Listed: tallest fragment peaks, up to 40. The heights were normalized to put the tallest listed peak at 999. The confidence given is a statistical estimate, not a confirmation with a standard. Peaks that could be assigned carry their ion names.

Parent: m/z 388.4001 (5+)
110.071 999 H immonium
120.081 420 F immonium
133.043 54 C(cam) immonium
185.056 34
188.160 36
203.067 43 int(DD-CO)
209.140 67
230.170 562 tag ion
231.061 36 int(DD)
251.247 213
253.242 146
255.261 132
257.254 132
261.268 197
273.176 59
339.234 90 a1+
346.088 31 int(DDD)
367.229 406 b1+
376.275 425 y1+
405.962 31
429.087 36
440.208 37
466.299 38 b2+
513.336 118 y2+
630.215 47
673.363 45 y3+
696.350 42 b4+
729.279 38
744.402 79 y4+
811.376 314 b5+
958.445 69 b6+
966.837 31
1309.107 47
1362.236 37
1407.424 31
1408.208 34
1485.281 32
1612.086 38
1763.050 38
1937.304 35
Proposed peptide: [+229.1629]-HVDDDFHVAC[+57.0215]HK[+229.1629]
Match confidence: confident, 99%
Modifications: a TMT 6/10/11-plex tag on the N-terminus, carbamidomethylation on C10 and a TMT 6/10/11-plex tag on K12
Precursor error: +1.1 ppm
Backbone bonds with an ion: 9 of 11
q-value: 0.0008
Source protein: Fibronectin type-III domain-containing protein (MGAL_10B018343, A0A8B6G0F8)
Location: 930-941
Species: Mytilus galloprovincialis
Neutral mass: 1936.964 Da

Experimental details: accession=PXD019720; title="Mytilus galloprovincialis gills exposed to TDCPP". Taxon: Mytilus galloprovincialis. Recorded for this sample: run type: fraction series; material: gills; mixed conditions: control, solvent control (acetone) and TDCPP 10 µg/L at 7 and 28 days; extract: high pH reversed-phase peptide fraction; fraction: fraction 3. The protease used was trypsin. MS used: LTQ Orbitrap Elite.